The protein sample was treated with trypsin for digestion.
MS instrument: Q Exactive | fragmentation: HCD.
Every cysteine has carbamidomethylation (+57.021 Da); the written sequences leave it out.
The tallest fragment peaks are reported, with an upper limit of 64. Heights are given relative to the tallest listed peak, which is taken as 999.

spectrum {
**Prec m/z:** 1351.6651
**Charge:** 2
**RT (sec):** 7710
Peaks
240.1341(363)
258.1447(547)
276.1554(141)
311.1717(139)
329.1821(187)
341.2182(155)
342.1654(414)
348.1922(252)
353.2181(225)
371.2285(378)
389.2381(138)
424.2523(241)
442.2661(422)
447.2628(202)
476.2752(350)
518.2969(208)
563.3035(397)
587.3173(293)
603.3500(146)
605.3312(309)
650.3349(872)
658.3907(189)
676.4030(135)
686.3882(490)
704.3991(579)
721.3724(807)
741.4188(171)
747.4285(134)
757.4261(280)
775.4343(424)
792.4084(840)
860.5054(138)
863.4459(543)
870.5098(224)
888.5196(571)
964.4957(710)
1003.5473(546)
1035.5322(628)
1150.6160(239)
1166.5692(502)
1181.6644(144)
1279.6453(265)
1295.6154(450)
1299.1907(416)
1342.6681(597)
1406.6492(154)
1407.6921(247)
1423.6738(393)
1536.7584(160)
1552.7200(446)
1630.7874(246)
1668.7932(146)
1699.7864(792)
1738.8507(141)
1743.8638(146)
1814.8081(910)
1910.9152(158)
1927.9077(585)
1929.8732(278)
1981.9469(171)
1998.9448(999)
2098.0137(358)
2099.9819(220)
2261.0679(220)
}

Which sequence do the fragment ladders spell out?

The precursor m/z of 1351.6651 at charge 2+ translates to a neutral mass of 2701.316 Da.

y ladder, read from the C-terminal end, beginning with water plus a proton (19.018):
y2 276.1554: +257.1376 = a gap, perhaps E + K, or R + T
y3 389.2381: +113.0827 = L/I
y4 476.2752: +87.0371 = S
y5 563.3035: +87.0283 = S
y6 650.3349: +87.0314 = S
y7 721.3724: +71.0375 = A
y8 792.4084: +71.0360 = A
y9 863.4459: +71.0375 = A
y10 964.4957: +101.0498 = T
y11 1035.5322: +71.0365 = A
y12 1166.5692: +131.0370 = M
y13 1295.6154: +129.0462 = E
y14 1423.6738: +128.0584 = Q
y15 1552.7200: +129.0462 = E
y16 1699.7864: +147.0664 = F
y17 1814.8081: +115.0217 = D
y18 1927.9077: +113.0996 = L/I
y19 1998.9448: +71.0371 = A
y20 2098.0137: +99.0689 = V
y21 2261.0679: +163.0542 = Y
The gap from the last y ion to the whole peptide (MH+) is 441.26, which corresponds to a stretch of undetermined residues

From the N-terminus, the b series, with one proton (1.007) as its origin:
b2 258.1447: +257.1374 = a gap, perhaps E + K, or R + T
b3 371.2285: +113.0838 = L/I
b4 442.2661: +71.0376 = A
b5 605.3312: +163.0651 = Y
b6 704.3991: +99.0679 = V
b7 775.4343: +71.0352 = A
b8 888.5196: +113.0853 = L/I
b9 1003.5473: +115.0277 = D
b10 1150.6160: +147.0687 = F
b11 1279.6453: +129.0293 = E
b13 1536.7584: +257.1131 = a gap, perhaps A + W, or E + Q
b15 1738.8507: +202.0923 = a gap, perhaps A + M, or T + T

Putting the steps together: {257.1374}LAYVALDFEQEMATAAASSSL{257.1376}. This is not a full sequence. Leu and Ile weigh the same, so both are written L.

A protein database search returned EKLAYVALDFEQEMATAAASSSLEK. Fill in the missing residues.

257.1374: EK, 257.138 by calculation
257.1376: EK, 257.138 by calculation
Total: 2701.316 Da calculated, 2701.316 Da from the precursor.

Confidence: very high
Fragment ions:
1998.9448 → y19
1814.8081 → y17
650.3349 → y6
792.4084 → y8
721.3724 → y7
1699.7864 → y16
964.4957 → y10
1035.5322 → y11
1342.6681 → precursor-H2O 2+
1927.9077 → y18
704.3991 → b6
888.5196 → b8
258.1447 → b2
1003.5473 → b9
863.4459 → y9
1166.5692 → y12
686.3882 → b6-H2O
1295.6154 → y13
1552.7200 → y15
775.4343 → b7
442.2661 → b4
563.3035 → y5
1423.6738 → y14
371.2285 → b3
240.1341 → b2-H2O
2098.0137 → y20
476.2752 → y4
605.3312 → b5
587.3173 → b5-H2O
757.4261 → b7-H2O
1279.6453 → b11
348.1922 → internal-LAY
424.2523 → b4-H2O
1150.6160 → b10
353.2181 → b3-H2O
870.5098 → b8-H2O
2261.0679 → y21
447.2628 → internal-LAYV
1981.9469 → b18
1536.7584 → b13
1910.9152 → b17
1406.6492 → y14-NH3
1738.8507 → b15
276.1554 → y2
389.2381 → y3
676.4030 → a6